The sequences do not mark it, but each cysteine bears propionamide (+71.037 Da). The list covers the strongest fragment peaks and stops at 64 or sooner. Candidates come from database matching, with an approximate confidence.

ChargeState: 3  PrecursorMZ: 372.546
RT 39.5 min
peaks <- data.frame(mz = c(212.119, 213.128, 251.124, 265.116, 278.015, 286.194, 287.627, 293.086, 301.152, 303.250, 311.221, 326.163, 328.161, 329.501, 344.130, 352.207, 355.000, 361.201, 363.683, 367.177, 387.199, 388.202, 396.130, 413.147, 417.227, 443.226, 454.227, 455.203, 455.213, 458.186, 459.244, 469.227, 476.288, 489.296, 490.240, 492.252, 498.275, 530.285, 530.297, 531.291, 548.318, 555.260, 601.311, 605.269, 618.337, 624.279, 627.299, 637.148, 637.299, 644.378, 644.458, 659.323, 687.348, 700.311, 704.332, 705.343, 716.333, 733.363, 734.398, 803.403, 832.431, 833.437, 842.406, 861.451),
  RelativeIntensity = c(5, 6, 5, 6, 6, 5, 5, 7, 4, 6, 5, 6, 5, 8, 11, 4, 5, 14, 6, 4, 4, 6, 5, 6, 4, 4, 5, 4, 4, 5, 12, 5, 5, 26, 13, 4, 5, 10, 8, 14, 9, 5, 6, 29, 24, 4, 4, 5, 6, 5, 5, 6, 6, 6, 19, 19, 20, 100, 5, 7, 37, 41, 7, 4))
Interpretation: no reliable match
Observed mass: 1114.616 Da

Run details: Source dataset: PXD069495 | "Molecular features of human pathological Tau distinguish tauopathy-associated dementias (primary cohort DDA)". The sample under study is from Homo sapiens. Sample details: material: cerebral cortex; clinical group: Alzheimer disease; extract: sarkosyl-insoluble fraction. enzyme=trypsin. The mass spectrometer used for acquisition was timsTOF Pro.